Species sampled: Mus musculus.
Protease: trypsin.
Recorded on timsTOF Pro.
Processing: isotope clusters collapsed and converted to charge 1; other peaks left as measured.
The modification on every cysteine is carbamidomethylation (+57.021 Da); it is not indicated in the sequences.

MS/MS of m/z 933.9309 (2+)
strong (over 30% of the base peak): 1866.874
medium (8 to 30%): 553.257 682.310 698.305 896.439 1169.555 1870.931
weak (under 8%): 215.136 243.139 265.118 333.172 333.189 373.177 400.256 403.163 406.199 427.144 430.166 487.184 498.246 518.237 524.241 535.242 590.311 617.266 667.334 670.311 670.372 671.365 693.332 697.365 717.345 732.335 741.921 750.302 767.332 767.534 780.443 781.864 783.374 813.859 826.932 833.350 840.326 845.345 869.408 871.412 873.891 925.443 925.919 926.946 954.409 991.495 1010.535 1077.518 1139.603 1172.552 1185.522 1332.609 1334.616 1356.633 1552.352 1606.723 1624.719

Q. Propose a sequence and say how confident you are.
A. ELYEYCIK[hydroxyisobutyryl]EGYADK (fairly confident, 90%)

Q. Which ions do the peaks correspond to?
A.
a2: 215.14
b3: 406.20
b4: 535.24
y5: 553.26
a5: 670.31
y6: 682.31
b5: 698.31
b6-H2O: 840.33
y13^2+: 869.41
y7: 896.44
y9: 1169.56
y10: 1332.61
y12-H2O: 1606.72
y12: 1624.72

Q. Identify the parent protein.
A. Protein BUD31 homolog (Bud31, Q6PGH1), residues 73 to 86.

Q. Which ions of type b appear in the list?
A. b3, b4 and b5.